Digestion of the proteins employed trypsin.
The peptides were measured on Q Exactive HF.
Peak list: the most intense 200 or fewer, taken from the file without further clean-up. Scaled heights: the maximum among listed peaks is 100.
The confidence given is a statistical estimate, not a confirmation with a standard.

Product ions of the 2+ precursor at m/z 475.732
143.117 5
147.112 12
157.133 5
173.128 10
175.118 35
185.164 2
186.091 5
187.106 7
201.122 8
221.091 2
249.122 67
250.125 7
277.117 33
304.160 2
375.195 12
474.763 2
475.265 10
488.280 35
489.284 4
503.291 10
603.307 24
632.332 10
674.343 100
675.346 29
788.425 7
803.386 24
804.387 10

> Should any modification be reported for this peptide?
No, none to report.

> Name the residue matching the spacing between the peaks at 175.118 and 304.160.
Spacing 129.042 -> glutamate (E), residue mass 129.043.

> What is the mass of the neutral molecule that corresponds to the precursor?
949.449 Da, from (m/z − 1.00728) × 2.

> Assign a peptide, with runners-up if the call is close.
FEADLAER
Estimated probability: 0.99

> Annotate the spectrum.
y1 at 175.118, a2 at 249.122, a2 13C at 250.125, b2 at 277.117, y2 at 304.160, y3 at 375.195, y4 at 488.280, y4 13C at 489.284, y5 at 603.307, y6 at 674.343, y6 13C at 675.346, y7 at 803.386, y7 13C at 804.387

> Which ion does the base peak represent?
The ion observed at m/z 674.343 is y6. It represents the last 6 residues (ADLAER), charge 1+.

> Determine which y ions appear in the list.
y1, y2, y3, y4, y5, y6 and y7.

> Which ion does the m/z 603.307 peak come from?
m/z 603.307 corresponds to y5, i.e. the last 5 residues (DLAER), charge 1+.

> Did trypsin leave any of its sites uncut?
It has none.